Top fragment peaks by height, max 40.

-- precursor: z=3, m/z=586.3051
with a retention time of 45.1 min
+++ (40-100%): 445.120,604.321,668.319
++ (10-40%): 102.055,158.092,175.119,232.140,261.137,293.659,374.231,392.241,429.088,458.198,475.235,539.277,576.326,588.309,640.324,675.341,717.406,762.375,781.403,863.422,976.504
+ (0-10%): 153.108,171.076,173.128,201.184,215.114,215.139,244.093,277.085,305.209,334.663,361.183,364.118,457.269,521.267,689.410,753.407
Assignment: (itraq8)-SM(ox)ELLTSSLNEGR
Conf.: 99%
Elemental formula: C65[13C]7H125N20[15N]O27S; Theoretical neutral mass: 1755.8980 Da; Precursor mass error: -2.6 ppm; Explained intensity: 68%; Backbone bonds with an ion: 11 of 12; Protein match: Elongation factor-like GTPase 1 (Efl1, A6JCK4); Residues: 775-787; Observed mass: 1755.893 Da; Residues whose order the peaks leave open: L9-N10
Fragment ions:
ion	m/z
immonium E	102.055
y1-NH3	158.092
y1	175.119
y2-NH3	215.114
int. LT	215.139
y2	232.140
int. NE	244.093
int. M(ox)E	277.085
whole tag	305.209
y3	361.183
b1	392.241
int. ELLT	457.269
y4-NH3	458.198
b2-H2O	521.267
b2	539.277
y5	588.309
b3-CH4SO	604.321
a3	640.324
b3	668.319
y6	675.341
b4-CH4SO	717.406
a4	753.407
y7	762.375
b4	781.403
y8	863.422
y9	976.504

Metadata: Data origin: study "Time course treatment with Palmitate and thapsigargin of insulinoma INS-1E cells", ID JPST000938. Sampled organism(s): Rattus rattus. Recorded for this sample: material: INS-1E insulinoma cells; strain: INS-1E. Enzyme used for proteolysis: trypsin. Spectra from LTQ Orbitrap Velos, fragmentation method HCD.